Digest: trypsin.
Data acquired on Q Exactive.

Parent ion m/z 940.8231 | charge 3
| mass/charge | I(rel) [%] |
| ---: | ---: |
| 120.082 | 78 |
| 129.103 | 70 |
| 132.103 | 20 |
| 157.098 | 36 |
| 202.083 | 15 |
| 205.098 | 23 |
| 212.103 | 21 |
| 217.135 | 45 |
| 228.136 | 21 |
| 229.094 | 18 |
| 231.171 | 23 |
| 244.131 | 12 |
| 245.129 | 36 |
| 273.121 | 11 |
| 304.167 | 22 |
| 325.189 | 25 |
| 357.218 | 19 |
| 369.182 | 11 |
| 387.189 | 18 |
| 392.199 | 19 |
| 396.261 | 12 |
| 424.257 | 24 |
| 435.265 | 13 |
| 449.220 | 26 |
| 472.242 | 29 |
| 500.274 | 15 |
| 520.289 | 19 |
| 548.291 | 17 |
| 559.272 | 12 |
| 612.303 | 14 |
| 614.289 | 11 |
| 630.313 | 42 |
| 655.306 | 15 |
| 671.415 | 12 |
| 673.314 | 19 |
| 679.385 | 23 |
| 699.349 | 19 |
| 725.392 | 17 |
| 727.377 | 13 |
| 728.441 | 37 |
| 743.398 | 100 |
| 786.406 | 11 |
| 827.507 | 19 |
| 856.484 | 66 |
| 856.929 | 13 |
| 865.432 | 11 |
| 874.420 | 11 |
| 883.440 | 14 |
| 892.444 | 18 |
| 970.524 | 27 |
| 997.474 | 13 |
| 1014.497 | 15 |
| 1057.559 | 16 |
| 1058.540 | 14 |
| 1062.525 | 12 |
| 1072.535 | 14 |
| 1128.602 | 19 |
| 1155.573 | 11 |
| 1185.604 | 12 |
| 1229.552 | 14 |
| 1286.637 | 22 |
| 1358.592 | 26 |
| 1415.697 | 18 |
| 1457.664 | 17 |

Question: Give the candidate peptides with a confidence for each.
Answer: DKIDSAIINSAGTELNSAINNPFFGVL
Confidence: 0.99

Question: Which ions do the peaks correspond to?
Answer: 743.40 is b7; 120.08 is imm(F); 129.10 is int GV-28; 856.48 is b8; 217.14 is int PF-28; 630.31 is b6; 157.10 is int GV; 245.13 is int PF; 472.24 is b4; 970.52 is b9; 449.22 is int PFFG; 205.10 is int FG; 679.39 is y6; 231.17 is y2; 304.17 is int FGV; 1286.64 is b25-18(2+); 212.10 is int NP; 228.14 is int IN; 132.10 is y1; 699.35 is b14-18(2+); 392.20 is int PFF; 357.22 is b3; 1128.60 is b11; 892.44 is b18-17(2+); 1415.70 is b14; 387.19 is int IDSA; 229.09 is int NN; 725.39 is b7-18; 548.29 is int PFFGV; 1057.56 is b10; 202.08 is int NS; 612.30 is b6-18; 435.27 is y4; 856.93 is b17-17(2+); 244.13 is b2; 1185.60 is b12; 1062.53 is b21-18(2+); 559.27 is b5; 865.43 is b17(2+); 273.12 is int NSA

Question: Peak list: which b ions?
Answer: b2, b3, b4, b5, b6, b7, b8, b9, b10, b11, b12, b14 and b17.